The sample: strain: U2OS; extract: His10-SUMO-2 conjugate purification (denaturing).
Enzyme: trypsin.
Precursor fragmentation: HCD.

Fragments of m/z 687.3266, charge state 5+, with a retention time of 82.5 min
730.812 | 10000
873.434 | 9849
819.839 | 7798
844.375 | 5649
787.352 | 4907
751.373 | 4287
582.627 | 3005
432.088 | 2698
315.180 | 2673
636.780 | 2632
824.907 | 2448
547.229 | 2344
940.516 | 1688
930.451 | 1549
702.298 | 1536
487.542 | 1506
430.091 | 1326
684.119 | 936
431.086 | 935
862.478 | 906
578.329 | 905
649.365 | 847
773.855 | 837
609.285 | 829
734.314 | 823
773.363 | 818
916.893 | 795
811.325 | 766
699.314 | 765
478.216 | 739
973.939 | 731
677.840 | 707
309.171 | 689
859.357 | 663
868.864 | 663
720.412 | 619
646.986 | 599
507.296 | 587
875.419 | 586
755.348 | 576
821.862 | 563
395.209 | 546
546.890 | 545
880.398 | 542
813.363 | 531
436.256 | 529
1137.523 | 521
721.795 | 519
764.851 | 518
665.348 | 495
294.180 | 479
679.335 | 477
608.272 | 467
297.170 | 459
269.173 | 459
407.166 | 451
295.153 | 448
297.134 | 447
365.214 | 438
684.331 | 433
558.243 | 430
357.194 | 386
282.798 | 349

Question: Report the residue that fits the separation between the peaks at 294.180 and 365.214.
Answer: Peak-to-peak difference 71.034; matches alanine (A), residue mass 71.037.

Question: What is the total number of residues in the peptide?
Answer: Its length is 34 residues.

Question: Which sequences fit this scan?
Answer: {"HHEM[Oxidation]PNREPAGMGLNPFGDSTHAAAAAAAAAAFK": "very strong"}

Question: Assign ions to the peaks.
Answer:
294.18 → y2
365.21 → y3
436.26 → y4
507.30 → y5
578.33 → y6
649.37 → y7
862.48 → y10
665.35 → y15++
751.37 → y17++
824.91 → y18++
873.43 → y19++
582.63 → y19+++
930.45 → y20++
608.27 → b10++
636.78 → b11++
702.30 → b12++
730.81 → b13++
487.54 → b13+++
787.35 → b14++
844.38 → b15++

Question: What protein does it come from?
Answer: Zinc finger protein ZIC 3 (ZIC3, O60481), residues 24 to 57.